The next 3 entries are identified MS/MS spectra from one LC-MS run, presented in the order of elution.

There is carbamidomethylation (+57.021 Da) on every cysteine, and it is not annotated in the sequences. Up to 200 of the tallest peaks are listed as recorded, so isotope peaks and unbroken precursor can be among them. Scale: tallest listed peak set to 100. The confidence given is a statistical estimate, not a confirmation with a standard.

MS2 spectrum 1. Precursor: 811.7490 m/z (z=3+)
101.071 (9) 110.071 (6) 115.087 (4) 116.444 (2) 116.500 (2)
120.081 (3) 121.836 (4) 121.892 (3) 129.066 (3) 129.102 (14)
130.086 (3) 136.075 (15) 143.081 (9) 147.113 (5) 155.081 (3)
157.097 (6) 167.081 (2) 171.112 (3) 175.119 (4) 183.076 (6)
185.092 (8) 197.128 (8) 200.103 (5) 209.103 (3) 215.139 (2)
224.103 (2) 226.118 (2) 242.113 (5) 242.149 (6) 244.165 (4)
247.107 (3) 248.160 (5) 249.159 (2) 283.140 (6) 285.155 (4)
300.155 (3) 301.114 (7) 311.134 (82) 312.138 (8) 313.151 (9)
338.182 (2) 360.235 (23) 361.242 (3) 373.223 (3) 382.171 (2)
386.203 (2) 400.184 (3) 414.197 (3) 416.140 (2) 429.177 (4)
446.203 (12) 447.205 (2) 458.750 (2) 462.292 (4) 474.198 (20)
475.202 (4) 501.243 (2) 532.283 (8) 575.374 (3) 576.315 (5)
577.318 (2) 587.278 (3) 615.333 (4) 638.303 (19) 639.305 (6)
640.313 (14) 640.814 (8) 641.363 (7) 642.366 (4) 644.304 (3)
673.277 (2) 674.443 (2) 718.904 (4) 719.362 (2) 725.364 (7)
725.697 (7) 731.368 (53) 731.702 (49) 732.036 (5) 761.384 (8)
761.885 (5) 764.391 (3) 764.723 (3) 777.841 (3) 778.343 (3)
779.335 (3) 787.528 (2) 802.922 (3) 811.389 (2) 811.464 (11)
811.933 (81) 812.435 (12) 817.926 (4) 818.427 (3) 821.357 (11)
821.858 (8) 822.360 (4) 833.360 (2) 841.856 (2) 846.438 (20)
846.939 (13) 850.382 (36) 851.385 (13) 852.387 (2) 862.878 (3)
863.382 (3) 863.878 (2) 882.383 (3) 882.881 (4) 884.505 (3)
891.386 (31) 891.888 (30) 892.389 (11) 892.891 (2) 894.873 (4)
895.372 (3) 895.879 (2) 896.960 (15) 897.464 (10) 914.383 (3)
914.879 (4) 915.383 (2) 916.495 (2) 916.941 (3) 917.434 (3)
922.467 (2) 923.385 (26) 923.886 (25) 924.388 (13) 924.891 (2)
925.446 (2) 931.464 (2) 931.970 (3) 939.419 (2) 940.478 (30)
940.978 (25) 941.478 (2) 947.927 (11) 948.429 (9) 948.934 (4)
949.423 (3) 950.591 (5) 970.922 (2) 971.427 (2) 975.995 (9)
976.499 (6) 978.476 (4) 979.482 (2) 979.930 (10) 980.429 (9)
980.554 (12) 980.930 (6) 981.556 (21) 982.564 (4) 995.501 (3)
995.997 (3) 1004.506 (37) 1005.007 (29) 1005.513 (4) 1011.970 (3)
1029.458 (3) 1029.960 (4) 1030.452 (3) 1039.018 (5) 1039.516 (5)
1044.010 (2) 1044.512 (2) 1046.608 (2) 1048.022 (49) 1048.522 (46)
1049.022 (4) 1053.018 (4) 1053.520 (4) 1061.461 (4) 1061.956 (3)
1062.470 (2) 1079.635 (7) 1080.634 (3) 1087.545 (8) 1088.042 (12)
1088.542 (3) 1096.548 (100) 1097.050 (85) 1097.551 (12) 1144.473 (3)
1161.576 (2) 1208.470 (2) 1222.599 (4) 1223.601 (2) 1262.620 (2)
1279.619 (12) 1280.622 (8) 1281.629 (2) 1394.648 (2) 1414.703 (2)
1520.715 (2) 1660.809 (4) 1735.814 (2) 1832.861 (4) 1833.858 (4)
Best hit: AAVPSGASTGIYEALELRDGDKGR, 99%
Peaks accounted for: a(2) at 115.087, imm. Y at 136.075, b(2) at 143.081, y(1) at 175.119, PSG-H2O internal at 224.103, PSG internal at 242.113, b(3) at 242.149, PSGA internal at 313.151, y(3) at 360.235, y(3) 13C at 361.242, PSGAS internal at 400.184, y(8)++ at 458.750, y(5) at 532.283, y(11)++ at 615.333, y(21)+++ at 731.368, y(21)+++ 13C at 731.702, y(21)+++ 13C2 at 732.036, y(13)++ at 761.384, y(13)++ 13C at 761.885, y(22)+++ at 764.391, y(22)+++ 13C at 764.723, y(14)++ at 817.926, y(14)++ 13C at 818.427, y(15)++ at 846.438, y(15)++ 13C at 846.939, y(16)++ at 896.960, y(16)++ 13C at 897.464, y(8) at 916.495, y(17)-H2O++ at 931.464, y(17)-NH3++ at 931.970, y(17)++ at 940.478, y(17)++ 13C at 940.978, y(17)++ 13C2 at 941.478, y(18)++ at 975.995, y(18)++ 13C at 976.499, y(19)-H2O++ at 995.501, y(19)-H2O++ 13C at 995.997, y(19)++ at 1004.506, y(19)++ 13C at 1005.007, y(19)++ 13C2 at 1005.513, y(20)-H2O++ at 1039.018, y(20)-H2O++ 13C at 1039.516, y(20)++ at 1048.022, y(20)++ 13C at 1048.522, y(20)++ 13C2 at 1049.022, y(21)-H2O++ at 1087.545, y(21)-NH3++ at 1088.042, y(21)-NH3++ 13C at 1088.542, y(21)++ at 1096.548, y(21)++ 13C at 1097.050, y(21)++ 13C2 at 1097.551

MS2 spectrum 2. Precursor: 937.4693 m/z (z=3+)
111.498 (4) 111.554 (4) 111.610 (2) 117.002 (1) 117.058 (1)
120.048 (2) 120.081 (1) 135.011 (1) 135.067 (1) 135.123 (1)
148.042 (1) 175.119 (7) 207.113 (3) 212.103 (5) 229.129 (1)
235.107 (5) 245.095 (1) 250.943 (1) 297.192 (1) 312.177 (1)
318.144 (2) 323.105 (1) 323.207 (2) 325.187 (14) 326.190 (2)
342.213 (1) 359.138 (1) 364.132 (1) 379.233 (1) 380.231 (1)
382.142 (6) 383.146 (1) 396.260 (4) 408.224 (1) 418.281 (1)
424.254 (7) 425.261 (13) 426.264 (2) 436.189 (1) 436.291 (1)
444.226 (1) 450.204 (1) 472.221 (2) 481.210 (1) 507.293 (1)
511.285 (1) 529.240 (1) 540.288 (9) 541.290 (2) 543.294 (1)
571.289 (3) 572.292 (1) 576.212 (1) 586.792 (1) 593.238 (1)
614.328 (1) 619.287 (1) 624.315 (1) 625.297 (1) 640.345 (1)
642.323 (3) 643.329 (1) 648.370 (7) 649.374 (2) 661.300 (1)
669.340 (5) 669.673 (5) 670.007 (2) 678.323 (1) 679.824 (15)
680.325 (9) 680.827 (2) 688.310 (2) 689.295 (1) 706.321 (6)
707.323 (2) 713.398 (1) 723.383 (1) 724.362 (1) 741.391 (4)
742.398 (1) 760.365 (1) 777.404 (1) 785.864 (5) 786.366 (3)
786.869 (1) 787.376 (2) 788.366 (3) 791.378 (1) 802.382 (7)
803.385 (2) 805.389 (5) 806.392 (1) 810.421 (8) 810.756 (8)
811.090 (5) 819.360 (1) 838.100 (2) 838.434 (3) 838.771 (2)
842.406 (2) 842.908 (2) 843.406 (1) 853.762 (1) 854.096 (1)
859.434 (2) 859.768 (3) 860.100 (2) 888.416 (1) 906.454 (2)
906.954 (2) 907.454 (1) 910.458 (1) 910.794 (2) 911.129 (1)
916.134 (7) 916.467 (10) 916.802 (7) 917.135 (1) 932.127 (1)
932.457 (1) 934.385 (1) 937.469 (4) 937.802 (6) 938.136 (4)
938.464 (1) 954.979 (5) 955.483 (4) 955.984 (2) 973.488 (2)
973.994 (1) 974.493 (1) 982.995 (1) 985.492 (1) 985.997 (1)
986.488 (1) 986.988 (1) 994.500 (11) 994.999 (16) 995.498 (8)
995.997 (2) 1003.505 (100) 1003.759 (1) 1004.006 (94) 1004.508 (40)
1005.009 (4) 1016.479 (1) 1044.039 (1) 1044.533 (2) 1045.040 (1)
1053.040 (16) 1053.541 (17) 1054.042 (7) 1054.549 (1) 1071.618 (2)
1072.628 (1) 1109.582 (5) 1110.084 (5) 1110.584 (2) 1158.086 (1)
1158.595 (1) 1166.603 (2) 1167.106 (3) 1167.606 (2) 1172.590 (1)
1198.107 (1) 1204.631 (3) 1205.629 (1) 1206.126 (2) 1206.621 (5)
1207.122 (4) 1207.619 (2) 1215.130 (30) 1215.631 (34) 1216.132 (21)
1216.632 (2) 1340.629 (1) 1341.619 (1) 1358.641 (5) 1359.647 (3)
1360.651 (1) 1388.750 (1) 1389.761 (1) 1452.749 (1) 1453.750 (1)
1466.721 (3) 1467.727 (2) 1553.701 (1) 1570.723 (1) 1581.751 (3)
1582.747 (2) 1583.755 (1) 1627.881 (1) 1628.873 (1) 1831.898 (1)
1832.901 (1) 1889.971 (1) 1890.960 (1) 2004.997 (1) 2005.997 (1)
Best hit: SFM[Oxidation]PNLVPPKIPDGERVDFDDIHR, 99%
Peaks accounted for: imm. F at 120.081, y(1) at 175.119, a(2) at 207.113, PN internal at 212.103, b(2) at 235.107, M[Oxidation]P internal at 245.095, y(2) at 312.177, b(3)-CH4SO at 318.144, PPK internal at 323.207, PNL internal at 325.187, PNL internal 13C at 326.190, M[Oxidation]PN internal at 359.138, b(3)-H2O at 364.132, b(3) at 382.142, b(3) 13C at 383.146, PNLV internal at 424.254, y(3) at 425.261, y(3) 13C at 426.264, PPKI internal at 436.291, y(7)-H2O++ at 450.204, M[Oxidation]PNL internal at 472.221, b(5)-CH4SO at 529.240, y(4) at 540.288, y(4) 13C at 541.290, b(5)-NH3 at 576.212, y(9)++ at 586.792, b(5) at 593.238, b(6)-CH4SO at 642.323, b(6)-CH4SO 13C at 643.329, PPKIPD internal at 648.370, PPKIPD internal 13C at 649.374, a(6) at 678.323, y(11)++ at 679.824, y(11)++ 13C at 680.325, y(11)++ 13C2 at 680.827, b(6)-H2O at 688.310, b(6)-NH3 at 689.295, b(6) at 706.321, b(6) 13C at 707.323, b(7)-CH4SO at 741.391, b(7)-CH4SO 13C at 742.398, y(13)++ at 785.864, y(13)++ 13C at 786.366, y(13)++ 13C2 at 786.869, b(7)-NH3 at 788.366, y(6) at 802.382, y(6) 13C at 803.385, b(7) at 805.389, b(7) 13C at 806.392, y(21)+++ at 810.421, y(21)+++ 13C at 810.756, y(21)+++ 13C2 at 811.090, y(14)++ at 842.406, y(14)++ 13C at 842.908, y(14)++ 13C2 at 843.406, y(22)+++ at 859.434, y(22)+++ 13C at 859.768, y(22)+++ 13C2 at 860.100, y(15)++ at 906.454, y(15)++ 13C at 906.954, y(15)++ 13C2 at 907.454, precursor-CH4SO+++ at 916.134, precursor-CH4SO+++ 13C at 916.467, precursor-CH4SO+++ 13C2 at 916.802, precursor-CH4SO+++ 13C3 at 917.135, precursor+++ at 937.469, precursor+++ 13C at 937.802, precursor+++ 13C2 at 938.136, precursor+++ 13C3 at 938.464, y(16)++ at 954.979, y(16)++ 13C at 955.483, y(16)++ 13C2 at 955.984, y(17)-H2O++ at 994.500, y(17)-NH3++ at 994.999, y(17)-NH3++ 13C at 995.498, y(17)-NH3++ 13C2 at 995.997, y(17)++ at 1003.505, y(17)++ 13C at 1004.006, y(17)++ 13C2 at 1004.508, y(17)++ 13C3 at 1005.009, y(8) at 1016.479, y(18)-H2O++ at 1044.039, y(18)-NH3++ at 1044.533, y(18)-NH3++ 13C at 1045.040, y(18)++ at 1053.040, y(18)++ 13C at 1053.541, y(18)++ 13C2 at 1054.042, y(18)++ 13C3 at 1054.549, y(19)++ at 1109.582, y(19)++ 13C at 1110.084, y(19)++ 13C2 at 1110.584, y(20)-NH3++ at 1158.086, y(20)-NH3++ 13C at 1158.595, y(20)++ at 1166.603, y(20)++ 13C at 1167.106, y(20)++ 13C2 at 1167.606, y(21)-NH3++ at 1206.621, y(21)-NH3++ 13C at 1207.122, y(21)-NH3++ 13C2 at 1207.619, y(21)++ at 1215.130, y(21)++ 13C at 1215.631, y(21)++ 13C2 at 1216.132, y(21)++ 13C3 at 1216.632, y(11)-H2O at 1340.629, y(11) at 1358.641, y(11) 13C at 1359.647, y(11) 13C2 at 1360.651, b(13)-CH4SO at 1388.750, b(13)-CH4SO 13C at 1389.761, b(13) at 1452.749, b(13) 13C at 1453.750, y(13)-NH3 at 1553.701, y(13) at 1570.723

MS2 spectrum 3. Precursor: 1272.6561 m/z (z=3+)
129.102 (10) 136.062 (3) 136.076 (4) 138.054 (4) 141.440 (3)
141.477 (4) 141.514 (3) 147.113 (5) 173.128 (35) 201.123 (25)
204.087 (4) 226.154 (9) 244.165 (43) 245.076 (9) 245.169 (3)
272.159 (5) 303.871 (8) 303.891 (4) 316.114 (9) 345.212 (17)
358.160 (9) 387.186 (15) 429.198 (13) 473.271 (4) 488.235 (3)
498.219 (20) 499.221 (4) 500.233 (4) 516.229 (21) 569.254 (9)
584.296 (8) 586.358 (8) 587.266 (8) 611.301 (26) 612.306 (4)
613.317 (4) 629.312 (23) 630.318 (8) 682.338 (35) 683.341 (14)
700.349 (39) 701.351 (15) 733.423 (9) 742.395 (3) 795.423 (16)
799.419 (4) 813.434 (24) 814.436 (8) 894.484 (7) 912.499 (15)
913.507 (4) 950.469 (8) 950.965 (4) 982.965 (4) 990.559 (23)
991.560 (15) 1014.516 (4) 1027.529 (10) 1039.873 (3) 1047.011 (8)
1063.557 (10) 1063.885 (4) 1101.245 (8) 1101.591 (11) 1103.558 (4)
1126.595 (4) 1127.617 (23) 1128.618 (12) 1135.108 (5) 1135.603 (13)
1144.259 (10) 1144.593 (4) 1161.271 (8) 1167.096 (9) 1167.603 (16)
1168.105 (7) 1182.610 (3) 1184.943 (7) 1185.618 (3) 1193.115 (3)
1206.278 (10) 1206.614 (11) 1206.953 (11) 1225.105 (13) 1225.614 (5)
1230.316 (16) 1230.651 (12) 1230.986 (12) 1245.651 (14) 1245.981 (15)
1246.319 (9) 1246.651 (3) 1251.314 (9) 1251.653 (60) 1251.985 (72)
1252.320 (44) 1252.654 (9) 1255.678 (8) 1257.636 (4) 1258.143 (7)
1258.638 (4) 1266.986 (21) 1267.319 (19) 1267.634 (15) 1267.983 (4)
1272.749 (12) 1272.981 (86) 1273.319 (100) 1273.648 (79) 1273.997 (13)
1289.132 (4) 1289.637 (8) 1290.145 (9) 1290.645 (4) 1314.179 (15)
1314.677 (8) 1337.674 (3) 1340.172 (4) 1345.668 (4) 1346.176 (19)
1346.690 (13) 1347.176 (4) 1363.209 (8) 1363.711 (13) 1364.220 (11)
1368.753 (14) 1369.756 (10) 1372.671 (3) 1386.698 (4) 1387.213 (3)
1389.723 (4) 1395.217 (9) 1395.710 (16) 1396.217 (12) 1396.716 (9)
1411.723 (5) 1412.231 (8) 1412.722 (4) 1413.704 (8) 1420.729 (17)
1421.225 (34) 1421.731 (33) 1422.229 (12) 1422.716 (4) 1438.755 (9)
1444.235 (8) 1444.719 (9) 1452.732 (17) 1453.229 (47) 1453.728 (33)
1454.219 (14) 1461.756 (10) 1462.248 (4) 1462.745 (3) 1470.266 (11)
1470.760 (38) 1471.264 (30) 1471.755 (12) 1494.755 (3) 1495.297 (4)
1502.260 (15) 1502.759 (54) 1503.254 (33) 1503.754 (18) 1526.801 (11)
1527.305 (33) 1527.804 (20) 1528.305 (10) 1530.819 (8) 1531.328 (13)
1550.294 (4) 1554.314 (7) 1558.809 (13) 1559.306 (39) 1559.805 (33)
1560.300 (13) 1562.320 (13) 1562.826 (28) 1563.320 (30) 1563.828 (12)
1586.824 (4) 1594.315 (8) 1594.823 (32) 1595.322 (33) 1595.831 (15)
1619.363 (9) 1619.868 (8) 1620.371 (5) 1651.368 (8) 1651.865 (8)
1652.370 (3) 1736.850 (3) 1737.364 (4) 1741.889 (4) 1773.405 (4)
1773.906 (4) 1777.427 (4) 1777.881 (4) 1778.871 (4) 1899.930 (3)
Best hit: SLADELALVDVLEDKLKGEM[Oxidation]M[Oxidation]DLQHGSLFLQTPK, 99%
Peaks accounted for: y(1)-H2O at 129.102, y(1) at 147.113, a(2) at 173.128, b(2) at 201.123, y(2)-H2O at 226.154, y(2) at 244.165, DE internal at 245.076, y(2) 13C at 245.169, b(3) at 272.159, ADE internal at 316.114, y(3) at 345.212, DEL internal at 358.160, b(4) at 387.186, LADE internal at 429.198, y(4) at 473.271, a(5) at 488.235, b(5)-H2O at 498.219, b(5)-H2O 13C at 499.221, b(5) at 516.229, y(5) at 586.358, b(6)-H2O at 611.301, b(6)-H2O 13C at 612.306, b(6) at 629.312, b(6) 13C at 630.318, b(7)-H2O at 682.338, b(7)-H2O 13C at 683.341, b(7) at 700.349, b(7) 13C at 701.351, y(6) at 733.423, y(13)++ at 742.395, b(8)-H2O at 795.423, b(8) at 813.434, b(8) 13C at 814.436, b(9)-H2O at 894.484, b(9) at 912.499, b(9) 13C at 913.507, y(9) at 990.559, y(9) 13C at 991.560, b(10) at 1027.529, b(11) at 1126.595, y(10) at 1127.617, y(10) 13C at 1128.618, precursor-CH4SO+++ at 1251.314, y(11) at 1255.678, precursor-NH3+++ at 1266.986, precursor-NH3+++ 13C at 1267.319, y(22)++ at 1289.132, y(22)++ 13C at 1289.637, y(22)++ 13C2 at 1290.145, y(22)++ 13C3 at 1290.645, y(23)++ at 1345.668, y(24)-CH4SO++ at 1363.209, y(24)-CH4SO++ 13C at 1363.711, y(24)-CH4SO++ 13C2 at 1364.220, y(12) at 1368.753, y(12) 13C at 1369.756, y(24)-NH3++ at 1386.698, y(24)++ at 1395.217, y(24)++ 13C at 1395.710, y(24)++ 13C2 at 1396.217, y(24)++ 13C3 at 1396.716, b(25)++ at 1413.704, y(25)-CH4SO++ at 1420.729, y(25)-CH4SO++ 13C at 1421.225, y(25)-CH4SO++ 13C2 at 1421.731, y(25)-CH4SO++ 13C3 at 1422.229, y(25)++ at 1452.732, y(25)++ 13C at 1453.229, y(25)++ 13C2 at 1453.728, y(25)++ 13C3 at 1454.219, y(26)-CH4SO++ at 1470.266, y(26)++ at 1502.260, y(27)-CH4SO++ at 1526.801, y(27)-CH4SO++ 13C at 1527.305, y(27)-CH4SO++ 13C2 at 1527.804, y(27)-CH4SO++ 13C3 at 1528.305, y(27)-NH3++ at 1550.294, y(27)++ at 1558.809, y(27)++ 13C at 1559.306, y(27)++ 13C2 at 1559.805, y(27)++ 13C3 at 1560.300, y(28)-CH4SO++ at 1562.320, y(28)-CH4SO++ 13C at 1562.826, y(28)-CH4SO++ 13C2 at 1563.320, y(28)-CH4SO++ 13C3 at 1563.828, y(28)++ at 1594.315, b(15)-NH3 at 1594.823, b(15)-NH3 13C at 1595.831, y(17)-CH4SO at 1899.930

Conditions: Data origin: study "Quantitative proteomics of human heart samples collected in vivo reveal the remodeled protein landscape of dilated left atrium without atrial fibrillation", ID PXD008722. Organism(s): Homo sapiens. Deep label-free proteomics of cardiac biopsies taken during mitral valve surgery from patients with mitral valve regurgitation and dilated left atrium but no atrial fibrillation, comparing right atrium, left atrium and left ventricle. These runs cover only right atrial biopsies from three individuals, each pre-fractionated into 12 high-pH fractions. The sample: material: right atrium biopsy; clinical group: mitral valve regurgitation; fraction: 3. The sample was digested using trypsin. Measured on Q Exactive (HCD).